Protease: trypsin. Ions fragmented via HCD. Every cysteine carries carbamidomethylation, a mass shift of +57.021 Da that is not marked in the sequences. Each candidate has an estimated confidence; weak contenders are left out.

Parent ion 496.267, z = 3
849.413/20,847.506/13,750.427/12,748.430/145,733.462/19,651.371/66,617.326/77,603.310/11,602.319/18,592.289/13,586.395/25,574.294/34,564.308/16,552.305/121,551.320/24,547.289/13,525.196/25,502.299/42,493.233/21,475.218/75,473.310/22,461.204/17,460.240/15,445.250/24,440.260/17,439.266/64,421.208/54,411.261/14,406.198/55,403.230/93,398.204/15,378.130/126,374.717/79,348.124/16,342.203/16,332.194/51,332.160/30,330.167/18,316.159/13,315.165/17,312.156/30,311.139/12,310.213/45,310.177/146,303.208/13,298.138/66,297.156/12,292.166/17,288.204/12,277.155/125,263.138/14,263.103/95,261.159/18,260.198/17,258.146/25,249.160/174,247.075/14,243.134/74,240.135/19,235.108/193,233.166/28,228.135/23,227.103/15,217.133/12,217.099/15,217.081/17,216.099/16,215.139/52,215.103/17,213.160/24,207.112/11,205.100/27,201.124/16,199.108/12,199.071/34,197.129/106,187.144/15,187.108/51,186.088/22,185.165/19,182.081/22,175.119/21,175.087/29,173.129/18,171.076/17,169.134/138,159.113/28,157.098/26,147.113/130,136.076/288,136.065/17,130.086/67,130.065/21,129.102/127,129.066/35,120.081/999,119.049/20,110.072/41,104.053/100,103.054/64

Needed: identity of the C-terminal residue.
Lysine, i.e. K.

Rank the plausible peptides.
YIESVFPVLEYK
Match confidence: 99%

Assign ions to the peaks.
147.113	y1
310.177	y2
552.305	y4
651.371	y5
748.430	y6
374.717	y6^2
277.155	b2
406.198	b3
493.233	b4
129.102	y1-H2O
130.086	y1-NH3
292.166	y2-H2O
421.208	y3-H2O
475.218	b4-H2O
574.294	b5-H2O
249.160	a2
159.113	int(SV-CO)
169.134	int(PV-CO)
185.165	int(VL-CO)
187.108	int(SV)
197.129	int(PV)
199.071	int(ES-H2O)
213.160	int(VL)
215.139	int(IE-CO)
217.081	int(ES)
243.134	int(IE)
310.213	int(PVL)
312.156	int(IES-H2O)
330.167	int(IES)
342.203	int(VLE)
602.319	int(PVLEY)
120.081	Imm-F
136.076	Imm-Y

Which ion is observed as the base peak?
Peak m/z 120.081 -> Imm-F: the immonium ion of phenylalanine.

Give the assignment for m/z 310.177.
The annotation at m/z 310.177 is y2, which stands for the last 2 residues (YK), charge 1+.

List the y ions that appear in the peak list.
y1, y2, y4, y5 and y6.

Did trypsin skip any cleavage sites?
Missed cleavages: none.